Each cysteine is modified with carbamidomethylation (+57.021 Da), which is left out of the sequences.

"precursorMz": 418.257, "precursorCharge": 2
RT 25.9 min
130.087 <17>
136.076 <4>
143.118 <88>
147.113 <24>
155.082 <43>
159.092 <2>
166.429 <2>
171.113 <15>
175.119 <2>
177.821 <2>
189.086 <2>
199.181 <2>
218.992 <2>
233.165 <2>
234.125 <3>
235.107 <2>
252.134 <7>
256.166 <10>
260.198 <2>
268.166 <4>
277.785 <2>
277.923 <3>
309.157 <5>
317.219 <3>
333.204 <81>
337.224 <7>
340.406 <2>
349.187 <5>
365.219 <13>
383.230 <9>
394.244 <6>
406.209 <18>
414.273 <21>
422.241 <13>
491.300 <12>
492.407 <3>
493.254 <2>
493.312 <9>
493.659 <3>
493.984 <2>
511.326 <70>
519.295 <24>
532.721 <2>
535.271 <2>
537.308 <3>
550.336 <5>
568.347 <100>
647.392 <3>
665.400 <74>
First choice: GLPGPPGIK (prob. 0.99)
Modifications: none
Share of listed intensity explained: 89%
Bonds covered: 7 of 8
Protein match: Collagen alpha-1(III) chain (Col3a1, P08121)
Organism: Mus musculus
Observed mass: 834.499 Da
Order not shown by the fragments: G1-L2
Assigned peaks: y1-NH3 = 130.087, a2 = 143.118, y1 = 147.113, int PG = 155.082, b2 = 171.113, int PGP = 252.134, y5++ = 256.166, y2 = 260.198, b3 = 268.166, int GPPG = 309.157, y3 = 317.219, y7++ = 333.204, int PGPP = 349.187, int LPGP = 365.219, a5 = 394.244, int PGPPG = 406.209, y4 = 414.273, b5 = 422.241, a6 = 491.300, y5 = 511.326, b6 = 519.295, y6 = 568.347, y7 = 665.400

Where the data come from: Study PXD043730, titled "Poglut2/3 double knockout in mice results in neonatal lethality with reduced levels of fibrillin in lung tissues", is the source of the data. Species: Mus musculus. The study tests how loss of POGLUT2/3-mediated O-glucosylation affects fibrillins and other extracellular matrix proteins in mice. Primary fibroblasts from Poglut2/3 double knockout and wild-type mice were cultured, and conditioned medium and deposited extracellular matrix were analysed by glycoproteomics and label-free proteomics. Digestion protease: trypsin. Peptides were fragmented with HCD and the spectra were recorded on Q Exactive.